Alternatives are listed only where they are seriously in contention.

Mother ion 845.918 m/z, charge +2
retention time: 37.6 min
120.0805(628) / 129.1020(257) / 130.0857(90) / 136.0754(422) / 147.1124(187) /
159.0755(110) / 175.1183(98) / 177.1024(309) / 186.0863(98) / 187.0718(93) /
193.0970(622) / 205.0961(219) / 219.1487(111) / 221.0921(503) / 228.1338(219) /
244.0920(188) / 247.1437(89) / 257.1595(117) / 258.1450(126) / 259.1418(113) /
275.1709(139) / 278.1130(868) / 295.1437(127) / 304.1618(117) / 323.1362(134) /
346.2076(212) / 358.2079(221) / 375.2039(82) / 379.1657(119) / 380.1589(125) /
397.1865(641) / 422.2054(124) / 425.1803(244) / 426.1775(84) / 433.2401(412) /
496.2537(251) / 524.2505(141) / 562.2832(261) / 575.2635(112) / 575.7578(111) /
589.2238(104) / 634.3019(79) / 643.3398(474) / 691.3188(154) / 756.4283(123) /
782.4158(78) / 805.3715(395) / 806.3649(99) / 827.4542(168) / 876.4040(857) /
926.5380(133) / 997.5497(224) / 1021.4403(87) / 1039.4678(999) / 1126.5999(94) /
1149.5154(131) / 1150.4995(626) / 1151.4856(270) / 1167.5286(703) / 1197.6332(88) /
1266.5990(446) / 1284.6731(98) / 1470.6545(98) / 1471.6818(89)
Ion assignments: y6 643.34, imm. Y 136.08, y1-18 129.10, y10 997.55, y3 358.21, b3 244.09, y1 147.11, y8 827.45, y9 926.54, y7 756.43, a2 159.08, y13 1284.67, y11 1126.60, b2 187.07, y1-17 130.09, y12 1197.63
Best candidate: GEGYSAEAVALPSTPNK - 0.99
Modified residues: none
Elemental formula: C73H115N19O27
Monoisotopic mass: 1689.8210 Da
Explained intensity: 19%
Cleavages seen: 12 of 16
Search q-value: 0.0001
Precursor neutral mass: 1689.821 Da
Another precursor seems to contribute: GYGFVQYANEESAQK (2+), giving b2 221.09, y2 275.17, b3 278.11, y3 346.21, b4 425.18, y4 433.24, b5 524.25, y5 562.28, y6 691.32, y7 805.37, y8 876.40, y9 1039.47, y10 1167.53, y11 1266.60

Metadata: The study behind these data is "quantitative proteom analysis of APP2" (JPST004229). The sample was obtained from Arabidopsis thaliana. Digestion protease: trypsin. Acquisition: HCD on Orbitrap Exploris 480.